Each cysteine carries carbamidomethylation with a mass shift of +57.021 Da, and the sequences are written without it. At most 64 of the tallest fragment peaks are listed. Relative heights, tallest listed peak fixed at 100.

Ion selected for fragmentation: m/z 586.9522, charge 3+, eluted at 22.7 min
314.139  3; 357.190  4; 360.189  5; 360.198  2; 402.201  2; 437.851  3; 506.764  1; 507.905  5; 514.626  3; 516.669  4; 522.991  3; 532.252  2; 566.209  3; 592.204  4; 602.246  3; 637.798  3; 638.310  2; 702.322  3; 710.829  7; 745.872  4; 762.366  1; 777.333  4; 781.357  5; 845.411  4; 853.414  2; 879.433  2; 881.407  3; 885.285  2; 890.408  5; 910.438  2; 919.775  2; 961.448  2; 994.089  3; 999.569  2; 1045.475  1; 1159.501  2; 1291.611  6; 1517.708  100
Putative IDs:
- AGIPESDKAIQCEANR, probable
Mods: only the fixed ones | Mass error: -1.1 ppm | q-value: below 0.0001 | Protein: Ribonuclease T2 (CCNA_00030, A0A0H3C3L9) | Taxon: Caulobacter vibrioides | Measured neutral mass: 1757.835 Da
Interpreted peaks:
ion	m/z
y3	360.198
internal SDKA	402.201
y11-NH3++	637.798
y12-NH3++	702.322
y12++	710.829
y6	777.333
y7	890.408
y8	961.448
y11	1291.611
y13	1517.708

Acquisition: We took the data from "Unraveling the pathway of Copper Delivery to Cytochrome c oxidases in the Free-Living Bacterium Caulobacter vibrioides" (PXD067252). The sample comes from Caulobacter vibrioides NA1000. Sample details: strain: NA1000; material: whole cells. Proteins were proteolysed with trypsin. Run on timsTOF Pro.